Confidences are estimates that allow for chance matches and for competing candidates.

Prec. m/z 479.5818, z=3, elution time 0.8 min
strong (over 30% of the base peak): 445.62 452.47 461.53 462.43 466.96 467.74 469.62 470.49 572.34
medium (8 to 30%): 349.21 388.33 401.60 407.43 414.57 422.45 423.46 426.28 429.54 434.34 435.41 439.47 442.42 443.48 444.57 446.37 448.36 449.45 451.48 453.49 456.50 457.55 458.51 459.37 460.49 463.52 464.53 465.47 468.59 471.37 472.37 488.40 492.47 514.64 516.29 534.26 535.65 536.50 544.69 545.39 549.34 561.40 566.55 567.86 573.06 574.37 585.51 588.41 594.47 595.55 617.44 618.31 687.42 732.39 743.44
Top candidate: EALGYTPGVTVSSR
Conf.: 0.90
Competing matches: nothing close
Chemical formula: C62H101N17O22; Error: -5.0 ppm; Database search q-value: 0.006; Order taken from the database: E1-Y5, T6-P7, G8-V9, S13-R14
Peak assignments: 349.21 y3; 448.36 y4; 452.47 y9^2+; 534.26 b5; 549.34 y5; 588.41 b12^2+; 732.39 b7

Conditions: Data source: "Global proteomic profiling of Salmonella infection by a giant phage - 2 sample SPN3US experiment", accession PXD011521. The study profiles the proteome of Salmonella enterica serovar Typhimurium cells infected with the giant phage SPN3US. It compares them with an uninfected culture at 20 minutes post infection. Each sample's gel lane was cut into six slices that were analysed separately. Digest: trypsin. Analysis was carried out on LTQ Orbitrap Velos. MS2 resolution: low (0.5 m/z tolerance).